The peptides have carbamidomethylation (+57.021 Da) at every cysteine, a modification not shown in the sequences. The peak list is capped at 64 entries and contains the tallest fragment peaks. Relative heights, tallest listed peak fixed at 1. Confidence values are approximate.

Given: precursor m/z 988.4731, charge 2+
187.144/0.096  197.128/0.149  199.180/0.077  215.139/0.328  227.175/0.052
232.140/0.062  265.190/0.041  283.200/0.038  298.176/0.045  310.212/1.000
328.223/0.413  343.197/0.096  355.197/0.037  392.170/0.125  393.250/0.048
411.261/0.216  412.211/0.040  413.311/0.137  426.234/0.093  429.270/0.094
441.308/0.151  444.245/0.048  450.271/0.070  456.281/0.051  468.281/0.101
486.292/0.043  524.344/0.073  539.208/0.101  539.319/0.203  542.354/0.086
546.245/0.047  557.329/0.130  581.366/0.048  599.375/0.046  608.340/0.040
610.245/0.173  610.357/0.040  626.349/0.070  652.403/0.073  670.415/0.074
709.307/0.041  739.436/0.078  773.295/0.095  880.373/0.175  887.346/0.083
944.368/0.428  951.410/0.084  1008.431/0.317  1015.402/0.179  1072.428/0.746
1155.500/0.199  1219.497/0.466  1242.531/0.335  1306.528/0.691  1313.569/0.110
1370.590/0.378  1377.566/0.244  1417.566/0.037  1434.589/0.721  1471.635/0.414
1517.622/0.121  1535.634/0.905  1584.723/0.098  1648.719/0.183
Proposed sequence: ITIITGASFGAGNYAM[Oxidation]CGR (0.99)
Calculated mass: 1974.9292 Da | Matched intensity: 88% | Order taken from the database: I1-T2, N13-Y14, G18-R19
Peak identities:
* 187.144 = a2
* 197.128 = b2-H2O
* 199.180 = internal-II-CO
* 215.139 = b2
* 227.175 = internal-II
* 232.140 = y2
* 310.212 = b3-H2O
* 328.223 = b3
* 343.197 = internal-ITGA
* 392.170 = y3
* 413.311 = a4
* 429.270 = internal-TIIT
* 441.308 = b4
* 524.344 = b5-H2O
* 539.208 = y4
* 542.354 = b5
* 546.245 = y5-CH4SO
* 581.366 = b6-H2O
* 599.375 = b6
* 610.245 = y5
* 652.403 = b7-H2O
* 670.415 = b7
* 709.307 = y6-CH4SO
* 739.436 = b8-H2O
* 880.373 = y8-CH4SO
* 887.346 = y7
* 944.368 = y8
* 951.410 = y9-CH4SO
* 1008.431 = y10-CH4SO
* 1015.402 = y9
* 1072.428 = y10
* 1155.500 = y11-CH4SO
* 1219.497 = y11
* 1242.531 = y12-CH4SO
* 1306.528 = y12
* 1313.569 = y13-CH4SO
* 1370.590 = y14-CH4SO
* 1377.566 = y13
* 1417.566 = y14-NH3
* 1434.589 = y14
* 1471.635 = y15-CH4SO
* 1517.622 = y15-H2O
* 1535.634 = y15
* 1584.723 = y16-CH4SO
* 1648.719 = y16

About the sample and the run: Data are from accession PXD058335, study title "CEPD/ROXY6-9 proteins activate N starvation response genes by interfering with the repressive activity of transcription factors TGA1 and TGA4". The sample originates from Arabidopsis thaliana. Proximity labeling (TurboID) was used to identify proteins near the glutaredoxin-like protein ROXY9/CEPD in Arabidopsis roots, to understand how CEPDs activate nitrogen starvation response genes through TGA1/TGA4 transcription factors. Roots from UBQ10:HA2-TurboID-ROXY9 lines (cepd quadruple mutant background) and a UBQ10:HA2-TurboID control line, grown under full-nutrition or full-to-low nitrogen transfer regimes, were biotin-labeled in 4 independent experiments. Recorded for this sample: strain: Col-0; material: root; treatment: biotin 150 µM, 1 h; extract: streptavidin pull-down of biotinylated proteins. Proteolysis: trypsin. Tandem mass spectra were obtained on Q Exactive HF. These are deconvoluted peaks, so an ion of higher charge, the precursor included, can appear at its 1+ m/z.